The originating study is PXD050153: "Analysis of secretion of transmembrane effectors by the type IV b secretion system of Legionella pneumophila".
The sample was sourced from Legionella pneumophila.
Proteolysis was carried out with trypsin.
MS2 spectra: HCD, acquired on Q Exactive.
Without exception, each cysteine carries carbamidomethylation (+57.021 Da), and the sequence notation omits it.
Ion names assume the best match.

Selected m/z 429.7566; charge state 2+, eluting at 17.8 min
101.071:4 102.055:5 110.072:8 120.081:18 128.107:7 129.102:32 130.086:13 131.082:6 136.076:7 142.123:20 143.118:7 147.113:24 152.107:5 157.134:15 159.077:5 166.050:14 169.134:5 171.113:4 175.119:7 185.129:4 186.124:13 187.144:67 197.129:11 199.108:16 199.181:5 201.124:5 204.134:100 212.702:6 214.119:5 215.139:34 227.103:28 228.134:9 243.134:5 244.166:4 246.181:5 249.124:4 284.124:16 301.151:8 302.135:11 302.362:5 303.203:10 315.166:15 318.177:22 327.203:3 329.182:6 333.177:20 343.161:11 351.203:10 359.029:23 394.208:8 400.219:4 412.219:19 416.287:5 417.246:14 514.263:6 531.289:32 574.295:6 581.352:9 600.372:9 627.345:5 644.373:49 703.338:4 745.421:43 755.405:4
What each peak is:
* 147.113 = y1
* 204.134 = y2
* 318.177 = y3
* 417.246 = y4
* 531.289 = y5
* 644.373 = y6
* 745.421 = y7
* 215.139 = b2
* 129.102 = y1-H2O
* 130.086 = y1-NH3
* 186.124 = y2-H2O
* 301.151 = y3-NH3
* 400.219 = y4-NH3
* 514.263 = y5-NH3
* 627.345 = y6-NH3
* 197.129 = b2-H2O
* 187.144 = a2
* 214.119 = int NV
* 228.134 = int IN
* 327.203 = int INV
* 329.182 = int TIN
Peptide call: ITINVNGK (confident, 99%)
Monoisotopic mass: 857.4971 Da
Measured neutral mass: 857.499 Da
Order taken from the database: none